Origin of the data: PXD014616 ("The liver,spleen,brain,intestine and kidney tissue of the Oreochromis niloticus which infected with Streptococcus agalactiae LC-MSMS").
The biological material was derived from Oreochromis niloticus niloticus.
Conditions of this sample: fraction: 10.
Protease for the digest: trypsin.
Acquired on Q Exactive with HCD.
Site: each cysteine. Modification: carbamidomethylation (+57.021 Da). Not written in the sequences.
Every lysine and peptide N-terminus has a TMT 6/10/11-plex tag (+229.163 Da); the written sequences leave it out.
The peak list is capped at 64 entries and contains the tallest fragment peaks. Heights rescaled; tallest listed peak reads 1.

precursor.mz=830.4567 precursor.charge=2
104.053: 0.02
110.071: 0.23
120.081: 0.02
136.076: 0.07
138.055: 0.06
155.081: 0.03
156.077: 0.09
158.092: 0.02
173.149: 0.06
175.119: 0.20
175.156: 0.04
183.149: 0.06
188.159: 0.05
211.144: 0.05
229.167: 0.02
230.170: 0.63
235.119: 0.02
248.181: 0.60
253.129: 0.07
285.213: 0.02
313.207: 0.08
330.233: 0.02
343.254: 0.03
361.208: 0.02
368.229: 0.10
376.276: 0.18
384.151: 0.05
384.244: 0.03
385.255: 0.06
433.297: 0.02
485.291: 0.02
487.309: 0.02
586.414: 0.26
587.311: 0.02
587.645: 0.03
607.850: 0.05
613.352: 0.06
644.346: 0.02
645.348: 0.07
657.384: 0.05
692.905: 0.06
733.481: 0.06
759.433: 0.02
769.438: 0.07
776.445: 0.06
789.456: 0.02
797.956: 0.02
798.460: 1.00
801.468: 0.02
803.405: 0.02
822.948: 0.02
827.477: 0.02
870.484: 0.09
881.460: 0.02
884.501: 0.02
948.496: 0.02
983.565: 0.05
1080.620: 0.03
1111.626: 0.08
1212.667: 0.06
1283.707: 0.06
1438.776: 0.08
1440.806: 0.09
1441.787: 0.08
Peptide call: M[Oxidation]ATQLTGPVMPIR
Posterior probability: 0.90
Modifications: oxidation on M1; Calculated mass: 1658.9051 Da; Error: -3.7 ppm; Bonds covered: 9 of 12; Order not shown by the fragments: P8-M10, P11-I12
Matched peaks: 104.053: imm. M | 158.092: y1-NH3 | 175.119: y1 | 230.170: tag ion | 368.229: y3-NH3 | 384.244: b2-CH4SO | 385.255: y3 | 485.291: b3-CH4SO | 613.352: b4-CH4SO | 769.438: y7 | 798.460: precursor-CH4SO(2+) | 827.477: b6-CH4SO | 870.484: y8 | 884.501: b7-CH4SO | 948.496: b7 | 983.565: y9 | 1080.620: b9-CH4SO | 1111.626: y10 | 1212.667: y11 | 1283.707: y12